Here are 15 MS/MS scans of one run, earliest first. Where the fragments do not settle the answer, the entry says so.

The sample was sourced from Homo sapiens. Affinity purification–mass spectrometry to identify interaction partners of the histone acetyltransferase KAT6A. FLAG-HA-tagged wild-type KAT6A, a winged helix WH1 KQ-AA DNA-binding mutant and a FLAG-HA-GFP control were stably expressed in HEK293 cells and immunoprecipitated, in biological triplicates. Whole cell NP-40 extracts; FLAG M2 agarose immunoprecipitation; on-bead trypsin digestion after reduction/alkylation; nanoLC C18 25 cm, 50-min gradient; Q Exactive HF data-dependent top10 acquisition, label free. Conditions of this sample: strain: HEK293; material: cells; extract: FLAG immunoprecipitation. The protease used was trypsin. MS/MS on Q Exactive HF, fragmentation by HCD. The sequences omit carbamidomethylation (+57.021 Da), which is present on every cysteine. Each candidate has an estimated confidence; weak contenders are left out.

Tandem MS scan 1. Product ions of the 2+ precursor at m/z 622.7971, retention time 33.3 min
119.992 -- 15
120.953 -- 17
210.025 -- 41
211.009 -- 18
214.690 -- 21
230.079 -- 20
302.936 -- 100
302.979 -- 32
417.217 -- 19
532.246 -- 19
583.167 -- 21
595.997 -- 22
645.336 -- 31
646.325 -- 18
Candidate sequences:
1. [+42.0106]-ADNEKLDNQR - 80%
2. ADNEK[+42.0106]LDNQR - 10%
From protein: Importin subunit alpha-3 (KPNA4, O00629)
Annotated peaks (top candidate): 417.217 y3; 532.246 y4; 645.336 y5

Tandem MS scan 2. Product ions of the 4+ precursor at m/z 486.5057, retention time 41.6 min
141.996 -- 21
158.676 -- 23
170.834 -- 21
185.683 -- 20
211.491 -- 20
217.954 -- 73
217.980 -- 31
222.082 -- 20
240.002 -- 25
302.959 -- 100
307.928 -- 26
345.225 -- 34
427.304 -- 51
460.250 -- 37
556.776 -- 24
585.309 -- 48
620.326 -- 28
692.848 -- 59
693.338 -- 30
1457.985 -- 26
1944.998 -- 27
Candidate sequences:
1. RGSSTERPQLGSQVDLGR - 60%
Annotated peaks: 345.225 y3; 460.250 y4; 585.309 b11++; 692.848 b13++

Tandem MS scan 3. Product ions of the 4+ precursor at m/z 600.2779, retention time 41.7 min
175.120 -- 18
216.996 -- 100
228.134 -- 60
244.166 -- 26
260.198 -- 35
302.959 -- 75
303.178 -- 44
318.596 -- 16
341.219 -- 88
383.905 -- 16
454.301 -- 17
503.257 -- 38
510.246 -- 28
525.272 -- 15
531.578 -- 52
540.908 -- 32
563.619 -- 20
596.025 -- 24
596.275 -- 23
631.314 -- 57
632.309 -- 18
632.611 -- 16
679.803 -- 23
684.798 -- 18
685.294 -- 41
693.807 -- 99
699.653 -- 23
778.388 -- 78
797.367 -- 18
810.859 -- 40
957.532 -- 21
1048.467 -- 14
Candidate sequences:
1. RPDEGWEARDSSPHFQAEQR - 90%
Calculated monoisotopic mass: 2397.0846 Da | Mass error: -0.9 ppm | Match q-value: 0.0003 | From protein: SUN domain-containing protein 2 (SUN2, Q9UH99)
Annotated peaks: 175.120 y1; 303.178 y2; 503.257 y4; 510.246 y13+++; 540.908 b14+++; 596.025 precursor-NH3++++; 596.275 precursor-NH3++++ M+1; 631.314 y5; 632.611 b16+++; 684.798 b12-H2O++; 685.294 b12-NH3++; 693.807 b12++; 778.388 y6; 810.859 b14++; 1048.467 b18++

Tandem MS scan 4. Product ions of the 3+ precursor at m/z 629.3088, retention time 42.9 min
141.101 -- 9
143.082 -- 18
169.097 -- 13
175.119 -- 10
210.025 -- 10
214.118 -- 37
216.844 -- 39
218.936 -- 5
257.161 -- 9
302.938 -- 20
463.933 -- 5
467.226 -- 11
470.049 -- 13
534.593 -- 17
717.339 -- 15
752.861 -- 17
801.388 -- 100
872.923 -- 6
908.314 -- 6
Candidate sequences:
1. AAAAPAGGNPEQRLDYER - 90%
Calculated monoisotopic mass: 1884.9078 Da | Mass error: -1.7 ppm | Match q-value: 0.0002 | From protein: Male-specific lethal 1 homolog (MSL1, Q68DK7)
Annotated peaks: 141.101 internal-AP-CO; 143.082 b2; 169.097 internal-AP; 175.119 y1; 214.118 b3; 467.226 y3; 717.339 y12++; 752.861 y13++; 801.388 y14++

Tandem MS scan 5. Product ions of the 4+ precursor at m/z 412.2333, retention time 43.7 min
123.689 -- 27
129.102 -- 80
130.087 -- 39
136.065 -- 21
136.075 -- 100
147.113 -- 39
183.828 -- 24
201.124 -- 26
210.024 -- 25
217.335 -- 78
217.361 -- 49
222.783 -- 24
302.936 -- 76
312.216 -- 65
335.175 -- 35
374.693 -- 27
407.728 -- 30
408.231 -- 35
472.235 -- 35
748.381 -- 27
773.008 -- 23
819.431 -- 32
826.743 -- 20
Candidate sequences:
1. EKKLGLGTAYIHGMK - 90%
Calculated monoisotopic mass: 1644.9021 Da | Mass error: +1.2 ppm | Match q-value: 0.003 | From protein: Dolichol-phosphate mannosyltransferase subunit 1 (DPM1, O60762)
Annotated peaks: 129.102 y1-H2O; 130.087 y1-NH3; 136.075 Imm-Y; 147.113 y1; 335.175 y3; 374.693 y6++; 407.728 precursor-H2O++++; 472.235 y4; 748.381 y6

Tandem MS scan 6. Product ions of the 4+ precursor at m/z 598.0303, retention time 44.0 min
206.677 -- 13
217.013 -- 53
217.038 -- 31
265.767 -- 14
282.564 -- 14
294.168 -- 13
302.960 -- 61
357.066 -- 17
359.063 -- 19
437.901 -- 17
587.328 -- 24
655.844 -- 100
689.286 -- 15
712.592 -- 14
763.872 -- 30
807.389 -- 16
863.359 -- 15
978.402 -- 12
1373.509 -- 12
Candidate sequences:
1. ERSDSGGSSSEPFDRHAPAMLR - 60%
Annotated peaks: 294.168 y5++; 587.328 y5; 655.844 y11++; 689.286 b7; 763.872 y13++; 807.389 y14++; 863.359 b9

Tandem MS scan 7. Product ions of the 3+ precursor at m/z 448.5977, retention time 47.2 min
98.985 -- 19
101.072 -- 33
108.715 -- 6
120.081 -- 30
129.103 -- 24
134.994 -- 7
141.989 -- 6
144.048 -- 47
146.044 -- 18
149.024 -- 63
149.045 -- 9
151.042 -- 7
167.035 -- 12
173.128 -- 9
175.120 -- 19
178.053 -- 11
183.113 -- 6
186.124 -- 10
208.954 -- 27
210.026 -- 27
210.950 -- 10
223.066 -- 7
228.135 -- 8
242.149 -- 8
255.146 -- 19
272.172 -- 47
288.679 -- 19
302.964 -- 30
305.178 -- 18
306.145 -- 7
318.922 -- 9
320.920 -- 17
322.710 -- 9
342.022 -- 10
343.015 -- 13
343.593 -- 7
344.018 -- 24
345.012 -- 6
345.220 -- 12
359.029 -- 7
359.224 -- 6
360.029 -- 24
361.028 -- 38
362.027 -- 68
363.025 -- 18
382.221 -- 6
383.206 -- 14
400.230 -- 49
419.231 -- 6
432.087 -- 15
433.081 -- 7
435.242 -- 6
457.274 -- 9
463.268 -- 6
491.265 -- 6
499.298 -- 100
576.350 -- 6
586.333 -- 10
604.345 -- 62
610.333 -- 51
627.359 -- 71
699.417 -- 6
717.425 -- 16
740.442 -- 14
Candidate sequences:
1. LGKSAFLQVQPR - 99%
Calculated monoisotopic mass: 1342.7721 Da | Mass error: -0.6 ppm | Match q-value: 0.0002 | From protein: Calmodulin-regulated spectrin-associated protein 3 (CAMSAP3, Q9P1Y5)
Annotated peaks: 101.072 Imm-Q; 120.081 Imm-F; 175.120 y1; 186.124 internal-GK; 228.135 internal-QV; 242.149 internal-LQ; 255.146 y2-NH3; 272.172 y2; 306.145 internal-SAF; 359.224 b7++; 382.221 y3-H2O; 383.206 y3-NH3; 400.230 y3; 419.231 internal-SAFL; 457.274 b5; 499.298 y4; 576.350 a6; 586.333 b6-H2O; 604.345 b6; 610.333 y5-NH3; 627.359 y5; 699.417 b7-H2O; 717.425 b7; 740.442 y6

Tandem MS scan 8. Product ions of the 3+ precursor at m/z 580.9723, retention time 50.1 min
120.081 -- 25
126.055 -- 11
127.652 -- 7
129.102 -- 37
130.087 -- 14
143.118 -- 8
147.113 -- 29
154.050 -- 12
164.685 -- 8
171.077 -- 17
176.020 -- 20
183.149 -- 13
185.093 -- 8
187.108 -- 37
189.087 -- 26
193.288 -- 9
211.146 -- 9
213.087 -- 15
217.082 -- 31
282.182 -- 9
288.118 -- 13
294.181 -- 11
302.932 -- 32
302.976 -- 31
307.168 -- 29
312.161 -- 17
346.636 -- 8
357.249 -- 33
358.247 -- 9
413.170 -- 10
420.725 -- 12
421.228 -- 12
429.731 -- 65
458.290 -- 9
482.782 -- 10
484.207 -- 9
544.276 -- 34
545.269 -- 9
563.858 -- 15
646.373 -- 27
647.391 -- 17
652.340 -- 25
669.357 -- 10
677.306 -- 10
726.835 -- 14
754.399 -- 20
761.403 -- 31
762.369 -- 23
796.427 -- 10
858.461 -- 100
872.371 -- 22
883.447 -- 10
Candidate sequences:
1. DVKNSPLEPDTSTPLK - 99%
Calculated monoisotopic mass: 1739.8941 Da | Mass error: +0.5 ppm | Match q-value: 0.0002 | From protein: Histone acetyltransferase KAT6A (KAT6A, Q92794)
Annotated peaks: 129.102 y1-H2O; 130.087 y1-NH3; 147.113 y1; 171.077 internal-TS-H2O; 183.149 internal-PL-CO; 185.093 internal-SP; 187.108 a2; 189.087 internal-TS; 211.146 internal-PL; 213.087 internal-PD; 217.082 internal-DT; 312.161 b6-H2O++; 357.249 y3; 420.725 y8-H2O++; 421.228 y8-H2O++ M+1; 429.731 y8++; 458.290 y4; 544.276 b5; 646.373 y6; 754.399 b7; 761.403 y7; 858.461 y8; 883.447 b8

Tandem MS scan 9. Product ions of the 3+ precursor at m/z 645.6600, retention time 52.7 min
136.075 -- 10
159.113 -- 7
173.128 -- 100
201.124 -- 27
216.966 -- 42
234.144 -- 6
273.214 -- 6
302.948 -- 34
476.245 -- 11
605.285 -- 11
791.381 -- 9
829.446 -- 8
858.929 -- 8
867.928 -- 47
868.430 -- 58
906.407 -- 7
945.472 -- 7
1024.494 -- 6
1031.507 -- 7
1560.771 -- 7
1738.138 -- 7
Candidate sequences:
1. TVEELRTTVDSVEGNASK - 90%
Calculated monoisotopic mass: 1933.9593 Da | Mass error: -0.6 ppm | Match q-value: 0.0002 | From protein: Girdin (CCDC88A, Q3V6T2)
Annotated peaks: 173.128 a2; 201.124 b2; 234.144 y2; 476.245 y5; 605.285 y6; 791.381 y8; 829.446 b7; 858.929 y16-H2O++; 867.928 y16++; 868.430 y16++ M+1; 906.407 y9

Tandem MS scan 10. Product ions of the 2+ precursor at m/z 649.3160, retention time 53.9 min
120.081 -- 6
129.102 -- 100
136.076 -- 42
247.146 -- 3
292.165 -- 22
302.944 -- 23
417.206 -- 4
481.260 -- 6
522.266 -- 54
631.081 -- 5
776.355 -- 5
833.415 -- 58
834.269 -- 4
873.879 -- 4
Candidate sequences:
1. KTIGECSM[+15.9949]SLR - 60%
Annotated peaks: 522.266 y4; 776.355 b7

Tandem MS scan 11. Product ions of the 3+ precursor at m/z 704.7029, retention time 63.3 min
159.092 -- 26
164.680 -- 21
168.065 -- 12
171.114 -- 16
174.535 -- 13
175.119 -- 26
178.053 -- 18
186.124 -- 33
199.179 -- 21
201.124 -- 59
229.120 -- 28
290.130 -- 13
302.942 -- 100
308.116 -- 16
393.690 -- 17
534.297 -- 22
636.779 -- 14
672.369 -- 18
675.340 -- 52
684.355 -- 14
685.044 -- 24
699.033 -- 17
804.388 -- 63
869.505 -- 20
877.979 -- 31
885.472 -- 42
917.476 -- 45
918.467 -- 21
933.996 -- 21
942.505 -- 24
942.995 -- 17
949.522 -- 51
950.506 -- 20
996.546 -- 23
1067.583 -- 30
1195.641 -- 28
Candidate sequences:
1. DLEALRLANAQLEGAEKDR - 90%
Calculated monoisotopic mass: 2111.0971 Da | Mass error: -4.8 ppm | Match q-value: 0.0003 | From protein: Protein Daple (CCDC88C, Q9P219)
Annotated peaks: 175.119 y1; 201.124 a2; 229.120 b2; 393.690 y7-H2O++; 534.297 b10++; 675.340 y6; 699.033 precursor-NH3+++; 804.388 y7; 877.979 y16++; 917.476 y8; 933.996 y17-NH3++; 942.505 y17++; 996.546 b9; 1067.583 b10; 1195.641 b11

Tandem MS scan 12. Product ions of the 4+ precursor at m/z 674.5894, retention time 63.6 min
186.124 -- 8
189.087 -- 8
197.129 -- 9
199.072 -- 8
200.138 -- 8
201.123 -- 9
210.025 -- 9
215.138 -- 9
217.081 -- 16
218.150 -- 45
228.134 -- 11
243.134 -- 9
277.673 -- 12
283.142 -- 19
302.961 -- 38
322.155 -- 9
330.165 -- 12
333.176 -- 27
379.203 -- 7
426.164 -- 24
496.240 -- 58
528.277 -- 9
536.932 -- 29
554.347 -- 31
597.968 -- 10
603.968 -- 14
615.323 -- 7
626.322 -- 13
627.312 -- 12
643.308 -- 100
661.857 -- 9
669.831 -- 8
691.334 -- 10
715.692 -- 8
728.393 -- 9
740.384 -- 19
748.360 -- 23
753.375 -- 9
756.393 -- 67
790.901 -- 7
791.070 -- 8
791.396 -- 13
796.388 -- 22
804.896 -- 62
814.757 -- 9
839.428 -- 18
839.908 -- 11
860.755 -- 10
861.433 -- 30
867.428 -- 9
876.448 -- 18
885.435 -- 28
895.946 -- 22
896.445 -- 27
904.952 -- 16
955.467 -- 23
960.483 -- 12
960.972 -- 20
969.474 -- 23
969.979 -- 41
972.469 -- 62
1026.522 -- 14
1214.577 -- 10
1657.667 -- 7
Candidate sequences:
1. VAATEREFGNYLFRQNRFYDAK - 90%
Calculated monoisotopic mass: 2694.3303 Da | Mass error: -0.7 ppm | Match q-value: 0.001 | From protein: Inactive peptidyl-prolyl cis-trans isomerase FKBP6 (FKBP6, O75344)
Annotated peaks: 200.138 y2-H2O; 201.123 y2-NH3; 218.150 y2; 322.155 y5++; 333.176 y3; 426.164 internal-FYD; 496.240 y4; 597.968 y14+++; 643.308 y5; 896.445 y14++; 960.972 y15-H2O++; 969.979 y15++

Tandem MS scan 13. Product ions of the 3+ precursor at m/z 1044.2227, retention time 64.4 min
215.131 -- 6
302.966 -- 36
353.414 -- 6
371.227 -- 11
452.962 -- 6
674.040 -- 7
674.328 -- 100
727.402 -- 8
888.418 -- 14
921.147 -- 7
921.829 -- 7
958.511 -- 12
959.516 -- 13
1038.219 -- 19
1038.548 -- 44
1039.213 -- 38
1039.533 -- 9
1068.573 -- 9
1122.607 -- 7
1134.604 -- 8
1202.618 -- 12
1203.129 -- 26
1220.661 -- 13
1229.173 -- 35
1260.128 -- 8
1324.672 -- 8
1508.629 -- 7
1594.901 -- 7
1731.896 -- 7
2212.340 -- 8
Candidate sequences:
1. EKLIQDHMAKLQLNLRPVDVDPECLR - 60%
Annotated peaks: 371.227 b3; 674.328 y5; 727.402 b6; 888.418 y7; 1038.219 precursor-H2O+++; 1038.548 precursor-NH3+++; 1068.573 y18++; 1202.618 y20++; 1203.129 y20++ M+1; 1220.661 b21-NH3++; 1229.173 b21++; 1260.128 y21++

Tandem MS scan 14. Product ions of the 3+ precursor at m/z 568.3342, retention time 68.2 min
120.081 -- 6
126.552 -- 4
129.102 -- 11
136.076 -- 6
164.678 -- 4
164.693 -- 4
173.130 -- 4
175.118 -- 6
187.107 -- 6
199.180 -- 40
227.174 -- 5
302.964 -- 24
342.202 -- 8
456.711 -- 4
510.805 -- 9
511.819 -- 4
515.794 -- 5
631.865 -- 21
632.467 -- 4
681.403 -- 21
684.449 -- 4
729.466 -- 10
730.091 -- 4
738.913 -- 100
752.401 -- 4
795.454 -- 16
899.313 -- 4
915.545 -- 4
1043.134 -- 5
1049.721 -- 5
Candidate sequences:
1. LIDVLENRYLVLSR - 90%
Calculated monoisotopic mass: 1701.9778 Da | Mass error: +1.8 ppm | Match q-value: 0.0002 | From protein: Probable ATP-dependent RNA helicase DDX23 (DDX23, Q9BUQ8)
Annotated peaks: 136.076 Imm-Y; 175.118 y1; 199.180 a2; 227.174 b2; 342.202 b3; 510.805 y8++; 631.865 y10++; 681.403 y11++; 738.913 y12++; 795.454 y13++

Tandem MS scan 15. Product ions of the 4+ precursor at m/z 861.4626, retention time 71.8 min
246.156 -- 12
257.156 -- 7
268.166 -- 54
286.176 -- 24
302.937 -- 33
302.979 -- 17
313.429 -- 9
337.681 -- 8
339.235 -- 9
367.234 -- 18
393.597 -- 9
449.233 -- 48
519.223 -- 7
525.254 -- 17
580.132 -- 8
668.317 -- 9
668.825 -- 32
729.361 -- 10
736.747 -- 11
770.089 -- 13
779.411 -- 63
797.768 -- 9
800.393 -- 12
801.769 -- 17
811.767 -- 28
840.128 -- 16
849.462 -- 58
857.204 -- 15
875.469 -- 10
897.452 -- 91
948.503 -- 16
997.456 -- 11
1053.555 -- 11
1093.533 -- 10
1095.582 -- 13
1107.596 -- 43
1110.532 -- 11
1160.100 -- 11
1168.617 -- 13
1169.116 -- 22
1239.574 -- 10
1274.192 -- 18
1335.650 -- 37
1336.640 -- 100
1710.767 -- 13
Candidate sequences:
1. ALLEREAEEARRQLAALGQTEPLPAEAPWAR - 90%
Calculated monoisotopic mass: 3441.8117 Da | Mass error: +2.8 ppm | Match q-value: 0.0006 | From protein: Rho guanine nucleotide exchange factor 2 (ARHGEF2, Q92974)
Annotated peaks: 246.156 y2; 449.233 y8++; 729.361 y6; 779.411 b21+++; 800.393 y7; 811.767 b22+++; 849.462 b23+++; 857.204 precursor-NH3++++; 897.452 y8; 948.503 b26+++; 1053.555 b19++; 1095.582 b20-NH3++; 1107.596 y10; 1160.100 b21-NH3++; 1168.617 b21++; 1169.116 b21++ M+1